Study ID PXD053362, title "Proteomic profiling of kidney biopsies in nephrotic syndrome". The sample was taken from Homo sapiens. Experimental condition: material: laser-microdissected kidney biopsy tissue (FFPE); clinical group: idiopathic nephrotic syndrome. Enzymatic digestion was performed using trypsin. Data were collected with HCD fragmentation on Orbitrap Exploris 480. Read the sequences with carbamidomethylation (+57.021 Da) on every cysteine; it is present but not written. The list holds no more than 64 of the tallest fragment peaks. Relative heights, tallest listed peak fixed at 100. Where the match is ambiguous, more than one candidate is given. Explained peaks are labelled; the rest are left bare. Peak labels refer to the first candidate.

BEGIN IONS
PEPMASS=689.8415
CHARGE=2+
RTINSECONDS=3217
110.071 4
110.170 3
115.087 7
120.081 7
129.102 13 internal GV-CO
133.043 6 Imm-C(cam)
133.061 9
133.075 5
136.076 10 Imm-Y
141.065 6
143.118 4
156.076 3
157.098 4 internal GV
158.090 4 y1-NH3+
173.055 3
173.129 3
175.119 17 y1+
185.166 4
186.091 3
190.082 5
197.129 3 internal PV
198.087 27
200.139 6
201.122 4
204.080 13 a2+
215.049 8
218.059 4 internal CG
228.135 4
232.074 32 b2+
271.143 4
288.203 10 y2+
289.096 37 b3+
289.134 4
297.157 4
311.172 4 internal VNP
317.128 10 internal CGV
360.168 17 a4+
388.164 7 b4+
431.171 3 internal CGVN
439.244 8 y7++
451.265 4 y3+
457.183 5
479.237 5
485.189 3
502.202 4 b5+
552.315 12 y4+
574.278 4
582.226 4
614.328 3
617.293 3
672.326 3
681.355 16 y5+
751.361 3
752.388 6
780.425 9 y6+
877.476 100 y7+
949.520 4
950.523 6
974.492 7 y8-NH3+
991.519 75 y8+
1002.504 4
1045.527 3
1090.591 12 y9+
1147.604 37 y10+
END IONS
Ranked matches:
#1 ACGVNPVETYIR (confident, 99%)
Cleavages seen: 10 of 11 | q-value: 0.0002 | Residues the ladder does not order: A1-C2